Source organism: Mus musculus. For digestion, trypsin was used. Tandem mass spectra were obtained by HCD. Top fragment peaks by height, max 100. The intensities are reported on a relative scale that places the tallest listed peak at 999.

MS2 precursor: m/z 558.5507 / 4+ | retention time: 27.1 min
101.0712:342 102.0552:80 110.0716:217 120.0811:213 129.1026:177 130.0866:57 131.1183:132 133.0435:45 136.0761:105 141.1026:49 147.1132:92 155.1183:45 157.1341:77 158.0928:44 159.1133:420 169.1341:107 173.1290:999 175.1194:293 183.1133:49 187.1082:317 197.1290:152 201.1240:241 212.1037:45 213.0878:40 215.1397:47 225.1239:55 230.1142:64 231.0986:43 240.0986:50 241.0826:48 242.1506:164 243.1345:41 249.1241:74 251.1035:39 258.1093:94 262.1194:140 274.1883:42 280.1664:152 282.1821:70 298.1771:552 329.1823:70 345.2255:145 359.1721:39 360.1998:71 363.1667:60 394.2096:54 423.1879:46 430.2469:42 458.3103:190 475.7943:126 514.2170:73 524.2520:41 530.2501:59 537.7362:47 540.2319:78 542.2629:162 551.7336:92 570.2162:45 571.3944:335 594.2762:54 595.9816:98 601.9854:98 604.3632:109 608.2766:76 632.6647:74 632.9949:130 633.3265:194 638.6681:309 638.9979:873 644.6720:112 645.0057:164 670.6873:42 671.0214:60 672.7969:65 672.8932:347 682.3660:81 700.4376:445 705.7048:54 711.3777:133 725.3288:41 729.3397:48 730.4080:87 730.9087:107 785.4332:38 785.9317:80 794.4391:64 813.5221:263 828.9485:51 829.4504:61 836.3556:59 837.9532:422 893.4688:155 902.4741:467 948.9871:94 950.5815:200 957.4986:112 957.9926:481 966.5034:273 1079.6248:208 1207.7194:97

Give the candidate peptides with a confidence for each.
VSIQESQDHKEHLELLAVR (confidence 99%)

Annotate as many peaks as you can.
101.0712 (imm Q); 102.0552 (imm E); 110.0716 (imm H); 158.0928 (y1-17); 159.1133 (a2); 173.1290 (SI-28 internal); 175.1194 (y1); 183.1133 (SI-18 internal); 187.1082 (b2); 201.1240 (SI internal); 215.1397 (LE-28 internal); 225.1239 (LE-18 internal); 230.1142 (QE-28 internal); 240.0986 (QE-18 internal); 242.1506 (IQ internal); 243.1345 (LE internal); 258.1093 (QE internal); 274.1883 (y2); 282.1821 (b3-18); 329.1823 (SIQ internal); 345.2255 (y3); 458.3103 (y4); 475.7943 (y8^2); 571.3944 (y5); 601.9854 (y15^3); 604.3632 (y10^2); 644.6720 (y16^3); 645.0057 (y16^3 M+1); 672.8932 (y11^2); 682.3660 (y17^3); 700.4376 (y6); 711.3777 (y18^3); 730.4080 (y12^2); 730.9087 (y12^2 M+1); 785.4332 (y13-18^2); 794.4391 (y13^2); 813.5221 (y7); 828.9485 (y14-18^2); 829.4504 (y14-18^2 M+1); 837.9532 (y14^2); 893.4688 (y15-18^2); 902.4741 (y15^2); 950.5815 (y8); 957.4986 (y16-18^2); 957.9926 (y16-17^2); 966.5034 (y16^2); 1079.6248 (y9); 1207.7194 (y10)

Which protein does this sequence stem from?
Roundabout homolog 4 (Robo4, Q8C310), residues 224 to 242.

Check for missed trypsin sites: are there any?
The chain stayed uncut after K10, which makes 1.

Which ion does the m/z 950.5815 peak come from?
m/z 950.5815 corresponds to y8, i.e. the last 8 residues (HLELLAVR), charge 1+.